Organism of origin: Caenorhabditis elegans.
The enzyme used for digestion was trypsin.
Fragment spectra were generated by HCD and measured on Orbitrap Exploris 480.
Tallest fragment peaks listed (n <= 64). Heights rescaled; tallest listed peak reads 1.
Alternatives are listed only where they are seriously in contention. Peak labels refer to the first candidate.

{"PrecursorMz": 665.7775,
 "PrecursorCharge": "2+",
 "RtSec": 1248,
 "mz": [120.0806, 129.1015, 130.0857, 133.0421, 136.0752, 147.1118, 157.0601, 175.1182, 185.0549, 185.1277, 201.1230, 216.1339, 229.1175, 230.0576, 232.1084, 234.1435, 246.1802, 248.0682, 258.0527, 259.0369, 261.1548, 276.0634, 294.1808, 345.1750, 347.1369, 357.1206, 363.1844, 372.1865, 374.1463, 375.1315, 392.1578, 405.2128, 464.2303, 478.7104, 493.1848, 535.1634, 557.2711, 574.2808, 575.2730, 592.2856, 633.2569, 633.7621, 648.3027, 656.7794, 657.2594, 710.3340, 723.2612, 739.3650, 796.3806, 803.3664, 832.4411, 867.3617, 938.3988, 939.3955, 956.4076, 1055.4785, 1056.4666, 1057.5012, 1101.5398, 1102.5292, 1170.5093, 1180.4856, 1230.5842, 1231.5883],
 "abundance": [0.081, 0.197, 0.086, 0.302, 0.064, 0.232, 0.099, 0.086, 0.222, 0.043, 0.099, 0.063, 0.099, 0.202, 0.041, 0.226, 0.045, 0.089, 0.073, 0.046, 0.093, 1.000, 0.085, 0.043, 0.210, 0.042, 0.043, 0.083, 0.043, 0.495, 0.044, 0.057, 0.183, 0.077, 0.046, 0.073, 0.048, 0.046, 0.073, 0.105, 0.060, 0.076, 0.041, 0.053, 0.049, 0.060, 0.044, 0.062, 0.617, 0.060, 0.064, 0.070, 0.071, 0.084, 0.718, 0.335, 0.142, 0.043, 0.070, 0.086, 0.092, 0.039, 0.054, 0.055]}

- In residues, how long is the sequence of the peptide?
  11 residues in total.

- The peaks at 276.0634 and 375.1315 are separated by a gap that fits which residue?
  For a gap of 99.0681, the match is valine (V), with residue mass 99.0684.

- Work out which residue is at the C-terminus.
  K (lysine).

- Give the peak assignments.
  m/z 120.0806: immonium F
m/z 129.1015: y1-H2O
m/z 130.0857: y1-NH3
m/z 133.0421: a1
m/z 147.1118: y1
m/z 216.1339: y2-H2O
m/z 234.1435: y2
m/z 248.0682: a2
m/z 258.0527: b2-H2O
m/z 276.0634: b2
m/z 345.1750: y3-H2O
m/z 347.1369: a3
m/z 357.1206: b3-H2O
m/z 363.1844: y3
m/z 375.1315: b3
m/z 464.2303: y4
m/z 478.7104: y8++
m/z 493.1848: int(C[+57.0215]GFQ)
m/z 535.1634: b4
m/z 574.2808: y5-H2O
m/z 575.2730: y5-NH3
m/z 592.2856: y5
m/z 657.2594: precursor-NH3++
m/z 739.3650: y6
m/z 796.3806: y7
m/z 938.3988: y8-H2O
m/z 939.3955: y8-NH3
m/z 956.4076: y8
m/z 1055.4785: y9
m/z 1170.5093: y10

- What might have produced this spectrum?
  C[+57.0215]DVC[+57.0215]GFQTESK
Match confidence: 0.90
Alternative assignments: none in contention

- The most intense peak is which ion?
  The peak at m/z 276.0634 is the ion b2, which here means the first 2 residues (CD), charge 1+.

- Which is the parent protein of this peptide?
  MOG interacting and ectopic P-granules protein 1 (mep-1, Q21502), residues 423 to 433.

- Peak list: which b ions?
  b2, b3 and b4.